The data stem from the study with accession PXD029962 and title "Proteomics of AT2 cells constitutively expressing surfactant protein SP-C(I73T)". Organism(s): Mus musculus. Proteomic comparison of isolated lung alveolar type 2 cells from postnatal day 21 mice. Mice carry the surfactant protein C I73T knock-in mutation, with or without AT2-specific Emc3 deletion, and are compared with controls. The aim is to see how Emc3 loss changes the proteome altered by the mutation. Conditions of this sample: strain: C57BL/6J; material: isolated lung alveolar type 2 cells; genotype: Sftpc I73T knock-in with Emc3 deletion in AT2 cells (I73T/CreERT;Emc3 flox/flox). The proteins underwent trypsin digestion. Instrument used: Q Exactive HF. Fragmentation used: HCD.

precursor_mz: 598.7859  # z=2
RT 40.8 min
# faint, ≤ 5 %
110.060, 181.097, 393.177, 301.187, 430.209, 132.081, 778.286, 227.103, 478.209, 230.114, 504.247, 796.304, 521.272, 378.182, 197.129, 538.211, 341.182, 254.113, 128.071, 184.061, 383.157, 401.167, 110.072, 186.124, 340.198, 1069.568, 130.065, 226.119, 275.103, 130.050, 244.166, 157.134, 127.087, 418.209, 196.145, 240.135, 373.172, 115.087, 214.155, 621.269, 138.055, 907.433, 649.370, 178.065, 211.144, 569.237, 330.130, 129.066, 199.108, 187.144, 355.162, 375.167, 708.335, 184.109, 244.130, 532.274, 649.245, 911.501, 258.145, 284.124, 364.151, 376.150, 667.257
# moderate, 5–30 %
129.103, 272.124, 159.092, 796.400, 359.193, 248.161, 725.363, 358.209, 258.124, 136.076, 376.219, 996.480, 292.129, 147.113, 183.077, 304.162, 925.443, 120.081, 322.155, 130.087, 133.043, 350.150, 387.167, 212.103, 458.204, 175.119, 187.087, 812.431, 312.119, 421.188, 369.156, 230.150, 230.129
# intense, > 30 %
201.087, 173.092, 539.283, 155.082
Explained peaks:
y1-18 129.10
y1-17 130.09
imm Y 136.08
y1 147.11
imm W 159.09
a2 173.09
b2-18 183.08
b2 201.09
internal QT-18 212.10
internal QT 230.11
internal AW-28 230.13
y2-18 230.15
a3 244.13
y2 248.16
b3-18 254.11
internal AW 258.12
b3 272.12
internal YQ 292.13
internal EAE-18 312.12
internal WY-28 322.16
internal EAE 330.13
internal WY 350.15
y3-18 358.21
y3-17 359.19
internal EAW-18 369.16
a4 373.17
internal YQT-18 375.17
y3 376.22
b4-18 383.16
internal EAW 387.17
internal YQT 393.18
b4 401.17
internal AWY 421.19
internal AEAW 458.20
internal WYQ 478.21
y4-18 521.27
y4 539.28
y5-17 708.34
y5 725.36
y6 796.40
y7-18 907.43
y7 925.44
y8 996.48
Best match: AEAEAWYQTK 99%
Modifications: none; Molecular formula: C54H77N13O18; Error: +5.3 ppm; Backbone bonds with an ion: 8 of 9; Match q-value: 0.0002; Precursor neutral mass: 1195.557 Da; Residues whose order the peaks leave open: A1-E2